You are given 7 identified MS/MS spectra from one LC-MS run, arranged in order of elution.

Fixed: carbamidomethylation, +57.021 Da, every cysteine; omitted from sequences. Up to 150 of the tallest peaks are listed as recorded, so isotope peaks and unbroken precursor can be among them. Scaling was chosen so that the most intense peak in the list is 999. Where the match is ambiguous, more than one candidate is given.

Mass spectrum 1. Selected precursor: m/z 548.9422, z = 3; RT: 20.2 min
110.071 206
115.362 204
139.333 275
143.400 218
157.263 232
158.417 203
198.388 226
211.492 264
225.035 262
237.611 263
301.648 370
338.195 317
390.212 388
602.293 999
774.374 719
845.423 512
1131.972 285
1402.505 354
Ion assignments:
y5++	301.65
y3	390.21
y5	602.29
y7	774.37
y8	845.42
First choice: QGKINQMATAPDSQR (fairly high, 90%)
Modifications: none | Elemental formula: C66H113N23O24S

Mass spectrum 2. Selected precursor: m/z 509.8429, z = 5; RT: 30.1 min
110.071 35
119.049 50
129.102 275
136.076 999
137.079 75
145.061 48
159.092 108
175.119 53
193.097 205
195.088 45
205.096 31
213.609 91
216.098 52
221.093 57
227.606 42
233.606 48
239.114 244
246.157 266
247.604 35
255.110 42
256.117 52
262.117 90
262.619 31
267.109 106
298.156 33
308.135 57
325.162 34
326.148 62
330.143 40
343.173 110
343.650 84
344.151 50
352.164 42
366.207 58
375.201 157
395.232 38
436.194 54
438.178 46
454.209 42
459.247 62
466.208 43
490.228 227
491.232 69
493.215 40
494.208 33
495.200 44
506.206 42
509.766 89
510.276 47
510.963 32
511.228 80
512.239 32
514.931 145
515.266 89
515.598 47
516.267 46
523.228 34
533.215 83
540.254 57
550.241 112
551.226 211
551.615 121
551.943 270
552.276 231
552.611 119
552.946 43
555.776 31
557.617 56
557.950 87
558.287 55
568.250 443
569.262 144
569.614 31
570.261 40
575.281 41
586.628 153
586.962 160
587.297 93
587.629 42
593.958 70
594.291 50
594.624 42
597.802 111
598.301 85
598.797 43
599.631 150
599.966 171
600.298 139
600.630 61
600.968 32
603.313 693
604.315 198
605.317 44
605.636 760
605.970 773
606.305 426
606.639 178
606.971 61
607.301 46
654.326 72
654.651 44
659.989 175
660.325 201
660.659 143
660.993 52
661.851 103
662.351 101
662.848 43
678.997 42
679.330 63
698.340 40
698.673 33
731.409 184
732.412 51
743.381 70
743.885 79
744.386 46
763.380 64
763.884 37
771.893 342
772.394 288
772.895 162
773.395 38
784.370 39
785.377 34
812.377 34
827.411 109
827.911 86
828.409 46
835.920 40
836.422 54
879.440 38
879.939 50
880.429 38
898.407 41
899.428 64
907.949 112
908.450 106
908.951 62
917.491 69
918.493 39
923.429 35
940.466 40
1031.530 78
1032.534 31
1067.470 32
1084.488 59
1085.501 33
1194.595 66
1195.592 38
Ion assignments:
imm(H)	110.07
imm(Y)	136.08
imm(Y) 13C	137.08
GS internal	145.06
imm(W)	159.09
y1	175.12
GY-CO internal	193.10
SQ internal	216.10
GY internal	221.09
b4++	227.61
b2	239.11
y2	246.16
b5-NH3++	247.60
b5++	256.12
a3	298.16
b3-H2O	308.14
b3	326.15
SQGG internal	330.14
y6++	366.21
y3	375.20
b4-H2O	436.19
b4	454.21
y7++	459.25
y4	490.23
y4 13C	491.23
b5-H2O	493.22
y12+++	514.93
y12+++ 13C	515.27
y12+++ 13C2	515.60
a6	540.25
b6-H2O	550.24
b6-NH3	551.23
y13+++	557.62
y13+++ 13C	557.95
y13+++ 13C2	558.29
b6	568.25
y14+++	586.63
y14+++ 13C	586.96
y14+++ 13C2	587.30
y14+++ 13C3	587.63
y9++	597.80
y9++ 13C	598.30
y5	603.31
y5 13C	604.32
y5 13C2	605.32
y15+++	605.64
y15+++ 13C	605.97
y15+++ 13C2	606.31
y15+++ 13C3	606.64
y16+++	659.99
y16+++ 13C	660.33
y16+++ 13C2	660.66
y16+++ 13C3	660.99
y10++	661.85
y10++ 13C	662.35
y10++ 13C2	662.85
y17+++	679.00
y17+++ 13C	679.33
y6	731.41
y6 13C	732.41
y11++	743.38
y11++ 13C	743.89
y11++ 13C2	744.39
y12-NH3++	763.38
y12-NH3++ 13C	763.88
y12++	771.89
y12++ 13C	772.39
y12++ 13C2	772.90
y12++ 13C3	773.40
y13-NH3++	827.41
y13-NH3++ 13C	827.91
y13-NH3++ 13C2	828.41
y13++	835.92
y13++ 13C	836.42
y14++	879.44
y14++ 13C	879.94
y15-NH3++	899.43
y15++	907.95
y15++ 13C	908.45
y15++ 13C2	908.95
y7	917.49
y7 13C	918.49
y8	1031.53
y8 13C	1032.53
y9	1194.60
y9 13C	1195.59
First choice: THSQGGYGSQGYKYNWKLDEAR (high, 99%)
Modifications: none | Elemental formula: C112H161N33O36

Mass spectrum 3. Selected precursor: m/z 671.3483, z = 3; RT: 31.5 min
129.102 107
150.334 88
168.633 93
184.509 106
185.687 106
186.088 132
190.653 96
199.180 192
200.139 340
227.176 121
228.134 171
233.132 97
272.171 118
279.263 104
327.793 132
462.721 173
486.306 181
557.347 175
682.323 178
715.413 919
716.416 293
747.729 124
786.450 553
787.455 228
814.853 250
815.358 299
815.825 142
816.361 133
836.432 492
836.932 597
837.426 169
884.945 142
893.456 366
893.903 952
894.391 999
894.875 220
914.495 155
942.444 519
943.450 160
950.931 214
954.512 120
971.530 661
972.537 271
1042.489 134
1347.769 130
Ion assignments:
y2	272.17
b10-H2O++	462.72
y4	486.31
y5	557.35
b8	682.32
y7	715.41
y7 13C	716.42
y8	786.45
y8 13C	787.46
y9	914.50
b10	942.44
b10 13C	943.45
y10-NH3	954.51
y10	971.53
y10 13C	972.54
First choice: KNGNGGPGPYVGQAGTATLPR (fairly high, 90%)
Modifications: none | Elemental formula: C86H138N28O28

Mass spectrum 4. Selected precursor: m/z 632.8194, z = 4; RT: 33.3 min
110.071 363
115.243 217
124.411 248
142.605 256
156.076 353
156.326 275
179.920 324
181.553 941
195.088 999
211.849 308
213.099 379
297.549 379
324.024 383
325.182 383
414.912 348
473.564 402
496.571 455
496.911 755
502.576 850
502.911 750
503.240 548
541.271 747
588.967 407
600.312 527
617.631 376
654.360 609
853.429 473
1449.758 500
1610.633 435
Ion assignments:
imm(H)	110.07
y1	156.08
b2	195.09
y2	213.10
b13+++	473.56
b14+++	502.58
b14+++ 13C	502.91
b14+++ 13C2	503.24
y6	541.27
y7	654.36
First choice: GHAFAQCPKAVHNSVAAQLTGVAGH (fairly high, 90%)
Modifications: only the fixed ones | Elemental formula: C109H170N36O32S

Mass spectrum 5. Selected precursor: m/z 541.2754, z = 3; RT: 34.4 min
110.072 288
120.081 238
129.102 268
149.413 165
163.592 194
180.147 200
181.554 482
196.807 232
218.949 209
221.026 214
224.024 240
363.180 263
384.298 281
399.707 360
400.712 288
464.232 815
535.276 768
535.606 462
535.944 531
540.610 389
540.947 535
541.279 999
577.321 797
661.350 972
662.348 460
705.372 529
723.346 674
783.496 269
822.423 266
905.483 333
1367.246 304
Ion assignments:
imm(F)	120.08
y3	363.18
y4	464.23
precursor-H2O+++	535.28
precursor-H2O+++ 13C	535.61
precursor-H2O+++ 13C2	535.94
precursor+++	541.28
y5	577.32
y6	705.37
First choice: QQGEKFAQQITGMR (fairly high, 90%)
Modifications: none | Elemental formula: C68H112N22O22S

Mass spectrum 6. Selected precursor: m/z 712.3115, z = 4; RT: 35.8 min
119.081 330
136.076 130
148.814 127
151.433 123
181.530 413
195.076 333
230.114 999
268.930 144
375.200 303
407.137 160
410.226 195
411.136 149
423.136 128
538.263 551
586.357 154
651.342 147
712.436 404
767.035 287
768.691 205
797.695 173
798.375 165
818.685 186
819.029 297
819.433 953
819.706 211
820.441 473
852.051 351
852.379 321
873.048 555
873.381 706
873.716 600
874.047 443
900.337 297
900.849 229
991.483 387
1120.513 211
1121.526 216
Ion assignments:
imm(Y)	136.08
b2	230.11
y3	375.20
y7++	410.23
YSC internal	411.14
y4	538.26
y5	651.34
y14++	798.38
y20+++	818.69
y7	819.43
y7 13C	820.44
y21+++	873.05
y21+++ 13C	873.38
y21+++ 13C2	873.72
y21+++ 13C3	874.05
y9	991.48
y10	1120.51
y10 13C	1121.53
First choice: TQYSCYCCKLSM[+15.9949]KEGDPAIYAER (fairly high, 90%)
Modifications: oxidation on M12 | Elemental formula: C119H184N32O41S4

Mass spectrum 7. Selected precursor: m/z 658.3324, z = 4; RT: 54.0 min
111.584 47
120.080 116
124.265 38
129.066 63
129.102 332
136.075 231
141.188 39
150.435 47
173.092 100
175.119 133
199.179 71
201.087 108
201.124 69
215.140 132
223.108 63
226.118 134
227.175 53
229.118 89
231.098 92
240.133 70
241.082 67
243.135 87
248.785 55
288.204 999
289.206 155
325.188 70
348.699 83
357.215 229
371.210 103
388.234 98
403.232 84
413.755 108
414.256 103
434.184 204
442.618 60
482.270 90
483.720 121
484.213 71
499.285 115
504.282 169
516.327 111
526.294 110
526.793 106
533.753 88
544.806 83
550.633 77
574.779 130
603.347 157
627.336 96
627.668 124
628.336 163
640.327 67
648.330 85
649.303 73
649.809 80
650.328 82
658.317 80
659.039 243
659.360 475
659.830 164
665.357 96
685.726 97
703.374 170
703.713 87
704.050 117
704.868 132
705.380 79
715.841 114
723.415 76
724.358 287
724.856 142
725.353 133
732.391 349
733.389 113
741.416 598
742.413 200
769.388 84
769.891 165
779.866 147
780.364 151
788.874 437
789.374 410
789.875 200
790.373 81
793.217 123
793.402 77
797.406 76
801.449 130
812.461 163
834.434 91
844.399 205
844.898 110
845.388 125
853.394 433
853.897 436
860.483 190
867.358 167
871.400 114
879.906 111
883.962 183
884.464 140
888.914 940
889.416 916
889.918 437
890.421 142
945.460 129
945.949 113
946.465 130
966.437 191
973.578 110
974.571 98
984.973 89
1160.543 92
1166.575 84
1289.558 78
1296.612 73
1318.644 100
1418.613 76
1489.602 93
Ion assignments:
AE-CO internal	173.09
y1	175.12
LL-CO internal	199.18
AE internal	201.09
VT internal	201.12
a2	215.14
LL internal	227.18
DL internal	229.12
b2	243.14
y2	288.20
y2 13C	289.21
y8+++	325.19
DLK internal	357.22
b6++	371.21
y3	403.23
b4-H2O	482.27
KEQL internal	499.29
y4	504.28
y9++	544.81
y5	603.35
b5	628.34
b11-NH3++	648.33
y12-NH3++	715.84
b6-H2O	723.42
y12++	724.36
y12++ 13C	724.86
y12++ 13C2	725.35
y6	732.39
y6 13C	733.39
b6	741.42
b6 13C	742.41
y13-H2O++	779.87
y13-H2O++ 13C	780.36
y13++	788.87
y13++ 13C	789.37
y13++ 13C2	789.88
y13++ 13C3	790.37
y14-H2O++	844.40
y14-H2O++ 13C	844.90
y14++	853.39
y14++ 13C	853.90
y7	860.48
y15-H2O++	879.91
y15++	888.91
y15++ 13C	889.42
y15++ 13C2	889.92
y15++ 13C3	890.42
y16++	945.46
y8	973.58
b10-NH3	1166.58
y11	1318.64
First choice: LEKEQLLAEEEDDDLKEVTDLR (high, 99%)
Modifications: none | Elemental formula: C111H184N28O45

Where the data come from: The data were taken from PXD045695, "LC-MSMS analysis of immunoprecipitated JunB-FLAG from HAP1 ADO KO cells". The biological material was derived from Homo sapiens. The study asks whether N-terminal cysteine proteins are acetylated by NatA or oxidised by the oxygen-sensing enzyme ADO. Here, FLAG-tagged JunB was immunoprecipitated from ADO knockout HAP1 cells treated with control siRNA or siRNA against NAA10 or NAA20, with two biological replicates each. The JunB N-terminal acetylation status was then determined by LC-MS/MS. Sample conditions: strain: HAP1; material: cells; genotype: ADO knockout, transfected with JUNB-FLAG plasmid; health: chronic myelogenous leukemia derived cell line; treatment: non-targeting control siRNA; dose: 25 nM siRNA; medium: IMDM; extract: JUNB-FLAG immunoprecipitation (Flag-Trap), Arg-C digest. Acquisition details: instrument Orbitrap Eclipse, fragmentation HCD.